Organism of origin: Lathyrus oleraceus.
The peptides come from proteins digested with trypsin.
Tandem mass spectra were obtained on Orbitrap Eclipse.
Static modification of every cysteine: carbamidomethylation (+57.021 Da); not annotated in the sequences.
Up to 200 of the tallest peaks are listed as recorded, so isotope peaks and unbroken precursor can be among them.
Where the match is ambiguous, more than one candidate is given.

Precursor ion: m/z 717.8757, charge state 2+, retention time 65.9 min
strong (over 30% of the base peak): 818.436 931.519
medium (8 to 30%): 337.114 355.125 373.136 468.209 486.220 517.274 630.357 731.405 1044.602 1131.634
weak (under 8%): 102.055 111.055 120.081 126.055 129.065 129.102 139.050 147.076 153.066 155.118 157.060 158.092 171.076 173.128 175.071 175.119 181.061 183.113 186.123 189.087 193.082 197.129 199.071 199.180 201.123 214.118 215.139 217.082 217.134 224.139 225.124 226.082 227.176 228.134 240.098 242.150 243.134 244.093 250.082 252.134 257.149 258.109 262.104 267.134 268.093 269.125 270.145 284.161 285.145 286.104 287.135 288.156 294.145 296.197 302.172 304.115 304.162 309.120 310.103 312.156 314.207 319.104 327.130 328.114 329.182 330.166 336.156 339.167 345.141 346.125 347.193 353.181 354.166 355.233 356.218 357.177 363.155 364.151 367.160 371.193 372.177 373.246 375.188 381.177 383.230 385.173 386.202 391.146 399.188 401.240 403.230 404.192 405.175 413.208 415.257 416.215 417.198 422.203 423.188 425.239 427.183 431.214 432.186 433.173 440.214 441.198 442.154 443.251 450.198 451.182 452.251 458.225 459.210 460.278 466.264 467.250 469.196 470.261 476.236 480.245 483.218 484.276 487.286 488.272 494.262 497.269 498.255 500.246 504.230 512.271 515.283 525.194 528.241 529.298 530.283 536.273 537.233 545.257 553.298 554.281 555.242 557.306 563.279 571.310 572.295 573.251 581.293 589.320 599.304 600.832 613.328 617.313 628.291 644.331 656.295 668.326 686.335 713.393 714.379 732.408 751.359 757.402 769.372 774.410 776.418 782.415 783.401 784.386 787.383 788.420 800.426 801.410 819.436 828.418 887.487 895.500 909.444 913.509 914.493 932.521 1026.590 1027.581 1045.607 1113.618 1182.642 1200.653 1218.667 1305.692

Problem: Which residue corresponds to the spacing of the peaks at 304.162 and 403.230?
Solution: The gap amounts to 99.068; the matching residue is valine (V) at residue mass 99.068.

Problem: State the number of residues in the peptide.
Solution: 13 residues in total.

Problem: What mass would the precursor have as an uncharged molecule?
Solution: Applying (m/z − 1.00728) × 2 yields 1433.737 Da.

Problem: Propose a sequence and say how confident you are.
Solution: ESSSLISTLNVER (99%)

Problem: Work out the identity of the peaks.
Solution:
102.055	a1+
147.076	int. SS-CO
157.060	int. SS-H2O
158.092	y1-NH3+
173.128	int. SL-CO
175.071	int. SS
175.119	y1+
183.113	int. SL-H2O
186.123	int. NV-CO
189.087	a2+
197.129	int. TL-H2O
199.071	b2-H2O+
199.180	int. LI-CO
201.123	int. SL
214.118	int. NV
215.139	int. TL
217.082	b2+
227.176	int. LI
228.134	int. LN
244.093	int. SSS-H2O
262.104	int. SSS
270.145	int. SSL-H2O
284.161	int. IST-H2O
286.104	b3-H2O+
287.135	y2-NH3+
288.156	int. SSL
296.197	int. SLI-H2O
302.172	int. IST
304.115	b3+
304.162	y2+
314.207	int. SLI
329.182	int. TLN
373.136	b4-H2O+
375.188	int. SSSL
386.202	y3-NH3+
391.146	b4+
401.240	int. SSLI
403.230	y3+
415.257	int. LIST
416.215	int. STLN
466.264	y8++
476.236	a5+
486.220	b5-H2O+
500.246	y4-NH3+
504.230	b5+
517.274	y4+
589.320	a6+
599.304	b6-H2O+
600.832	y11-H2O++
613.328	y5-NH3+
617.313	b6+
630.357	y5+
686.335	b7-H2O+
713.393	y6-H2O+
714.379	y6-NH3+
731.405	y6+
732.408	y6+ isotope
787.383	b8-H2O+
800.426	y7-H2O+
801.410	y7-NH3+
818.436	y7+
819.436	y7+ isotope
913.509	y8-H2O+
914.493	y8-NH3+
931.519	y8+
932.521	y8+ isotope
1026.590	y9-H2O+
1027.581	y9-NH3+
1044.602	y9+
1045.607	y9+ isotope
1113.618	y10-H2O+
1131.634	y10+
1200.653	y11-H2O+
1218.667	y11+
1305.692	y12+

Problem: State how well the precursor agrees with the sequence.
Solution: The calculated m/z equals 717.8754; accordingly, the error equals +0.5 ppm.

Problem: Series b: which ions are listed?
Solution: b2, b3, b4, b5 and b6.

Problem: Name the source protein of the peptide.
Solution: NAD(P)H-quinone oxidoreductase subunit U, chloroplastic (KIW84_053025, A0A9D4WP75, Pisum sativum), residues 69 to 81.

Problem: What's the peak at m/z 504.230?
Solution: m/z 504.230 represents b5+, namely the first 5 residues (ESSSL), charge 1+.